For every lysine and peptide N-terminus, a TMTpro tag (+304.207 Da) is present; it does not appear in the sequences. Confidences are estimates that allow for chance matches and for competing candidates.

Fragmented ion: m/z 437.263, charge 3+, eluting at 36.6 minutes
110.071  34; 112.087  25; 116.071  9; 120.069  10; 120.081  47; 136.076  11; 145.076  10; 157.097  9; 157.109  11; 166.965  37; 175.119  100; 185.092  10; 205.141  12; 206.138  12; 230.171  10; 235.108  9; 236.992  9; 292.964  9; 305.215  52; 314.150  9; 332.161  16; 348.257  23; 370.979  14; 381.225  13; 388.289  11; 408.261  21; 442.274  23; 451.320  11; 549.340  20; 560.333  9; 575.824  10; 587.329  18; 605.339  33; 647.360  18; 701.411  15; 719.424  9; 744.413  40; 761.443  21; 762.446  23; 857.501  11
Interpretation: MLPSFVRR, probability 90%
Elemental formula: C53[13C]7H101N15[15N]2O13S | Backbone bonds with an ion: 2 of 7 | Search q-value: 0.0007 | Measured neutral mass: 1308.767 Da | Stretches of unproven order: M1-L2, P3-R7
Matched peaks: 175.12 y1, 761.44 y6, 381.23 y6++, 549.34 b2, 157.11 y1-H2O, 560.33 y4-NH3, 647.36 y5-NH3, 744.41 y6-NH3, 857.50 y7-NH3, 408.26 a1, 314.15 int(PSF-H2O), 332.16 int(PSF), 587.33 int(PSFVR), 112.09 imm. R-NH3, 120.08 imm. F, 305.22 cleaved tag

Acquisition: The sample was obtained from Homo sapiens. Experimental condition: strain: LNCaP; material: nuclear lysate. Proteins were digested with trypsin. Acquisition details: instrument Orbitrap Exploris 480, fragmentation HCD.